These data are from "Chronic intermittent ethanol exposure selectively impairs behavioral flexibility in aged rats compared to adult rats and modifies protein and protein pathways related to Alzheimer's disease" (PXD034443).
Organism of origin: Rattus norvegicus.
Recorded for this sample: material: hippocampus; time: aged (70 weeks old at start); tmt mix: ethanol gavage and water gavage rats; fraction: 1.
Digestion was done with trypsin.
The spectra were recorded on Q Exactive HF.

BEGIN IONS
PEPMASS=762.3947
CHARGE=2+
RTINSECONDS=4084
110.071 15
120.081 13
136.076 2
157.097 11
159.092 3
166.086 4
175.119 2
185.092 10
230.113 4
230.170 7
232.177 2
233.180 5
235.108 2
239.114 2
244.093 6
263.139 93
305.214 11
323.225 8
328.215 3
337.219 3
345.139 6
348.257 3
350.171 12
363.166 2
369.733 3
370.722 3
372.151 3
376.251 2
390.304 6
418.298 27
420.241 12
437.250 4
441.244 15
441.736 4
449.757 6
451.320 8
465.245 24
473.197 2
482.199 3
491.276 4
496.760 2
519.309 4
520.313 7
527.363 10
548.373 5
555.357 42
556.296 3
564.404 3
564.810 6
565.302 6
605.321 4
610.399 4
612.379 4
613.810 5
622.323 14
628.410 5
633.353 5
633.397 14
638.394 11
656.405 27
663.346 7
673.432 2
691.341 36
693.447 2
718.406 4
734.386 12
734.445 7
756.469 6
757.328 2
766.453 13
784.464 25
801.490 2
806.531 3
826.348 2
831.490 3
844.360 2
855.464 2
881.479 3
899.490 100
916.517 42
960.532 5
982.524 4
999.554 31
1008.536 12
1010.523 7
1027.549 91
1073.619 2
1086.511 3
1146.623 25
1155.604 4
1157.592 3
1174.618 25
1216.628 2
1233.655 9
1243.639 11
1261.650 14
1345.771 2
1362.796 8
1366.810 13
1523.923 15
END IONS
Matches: {"[TMTpro]-LHTQDQFSPF": "99%"}
PTMs: a TMTpro tag on the N-terminus
Cleavages seen: 9 of 9
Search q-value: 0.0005
Protein: Methylcrotonoyl-CoA carboxylase subunit alpha, mitochondrial (Mccc1, Q5I0C3)
Position in protein: 524-533
Neutral mass: 1522.775 Da
Specificity: one end was not made by the enzyme
Residues whose order the peaks leave open: none
Assigned peaks: {"110.071": "imm H", "120.081": "imm F", "157.097": "internal-SP-CO", "166.086": "y1", "185.092": "internal-SP", "230.113": "internal-TQ", "235.108": "internal-FS", "239.114": "internal-HT", "244.093": "internal-QD", "263.139": "y2", "305.214": "intact tag", "345.139": "internal-TQD", "350.171": "y3", "363.166": "internal-QFS", "372.151": "internal-QDQ", "390.304": "a1", "418.298": "b1", "441.244": "b5-H2O^2", "441.736": "b5-NH3^2", "473.197": "internal-TQDQ", "482.199": "internal-HTQD", "527.363": "a2", "555.357": "b2", "622.323": "b8-H2O^2", "628.410": "a3", "638.394": "b3-H2O", "656.405": "b3", "756.469": "a4", "766.453": "b4-H2O", "784.464": "b4", "881.479": "b5-H2O", "899.490": "b5", "999.554": "a6", "1010.523": "b6-NH3", "1027.549": "b6", "1146.623": "a7", "1157.592": "b7-NH3", "1174.618": "b7", "1233.655": "a8", "1243.639": "b8-H2O", "1261.650": "b8"}